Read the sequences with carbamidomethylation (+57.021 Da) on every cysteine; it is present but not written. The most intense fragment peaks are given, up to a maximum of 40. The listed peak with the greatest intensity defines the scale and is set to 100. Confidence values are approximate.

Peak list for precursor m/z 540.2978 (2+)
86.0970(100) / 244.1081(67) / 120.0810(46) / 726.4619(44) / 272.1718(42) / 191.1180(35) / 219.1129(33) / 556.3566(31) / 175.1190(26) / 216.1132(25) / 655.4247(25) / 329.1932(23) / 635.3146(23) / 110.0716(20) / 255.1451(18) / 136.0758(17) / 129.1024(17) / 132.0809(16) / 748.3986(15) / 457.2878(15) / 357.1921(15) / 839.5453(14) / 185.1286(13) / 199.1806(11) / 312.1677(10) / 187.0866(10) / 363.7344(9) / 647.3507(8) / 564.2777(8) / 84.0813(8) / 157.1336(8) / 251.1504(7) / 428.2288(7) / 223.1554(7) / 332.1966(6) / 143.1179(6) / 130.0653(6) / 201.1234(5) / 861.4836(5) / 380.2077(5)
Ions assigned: [(175.1190, "y1 +R"), (272.1718, "y2 +P"), (564.2777, "y4 +YE"), (635.3146, "y5 +A"), (748.3986, "y6 +I"), (861.4836, "y7 +I"), (219.1129, "b2 +AF"), (332.1966, "b3 +I"), (255.1451, "y2-17"), (191.1180, "a2"), (157.1336, "int(IA-28)"), (185.1286, "int(IA)"), (86.0970, "L/I immonium"), (120.0810, "F immonium"), (136.0758, "Y immonium")]
Call: AFIIAYEPR (high)
Modified residues: none; Chemical formula: C52H78N12O13; Precursor error: -0.1 ppm; Intensity explained: 49%; Cleavages seen: 6 of 8; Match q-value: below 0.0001; Protein match: UPF0316 protein SAV1911 (SAV1911, P61543); Residues: 157-165; Organism: Staphylococcus aureus; Observed mass: 1078.581 Da; Order not fixed by the main ion series: A1-F2, Y6-E7

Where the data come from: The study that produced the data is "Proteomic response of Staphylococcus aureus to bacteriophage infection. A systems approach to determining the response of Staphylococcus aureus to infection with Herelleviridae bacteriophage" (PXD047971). The biological material was derived from Staphylococcus aureus. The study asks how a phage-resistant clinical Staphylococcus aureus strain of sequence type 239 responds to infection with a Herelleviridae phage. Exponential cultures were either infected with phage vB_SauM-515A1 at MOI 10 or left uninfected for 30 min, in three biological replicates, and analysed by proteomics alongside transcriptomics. Conditions of this sample: strain: SA191REV (sequence type 239); material: cells; medium: LB. The sample was digested using trypsin. Note that the instrument was Q Exactive HF.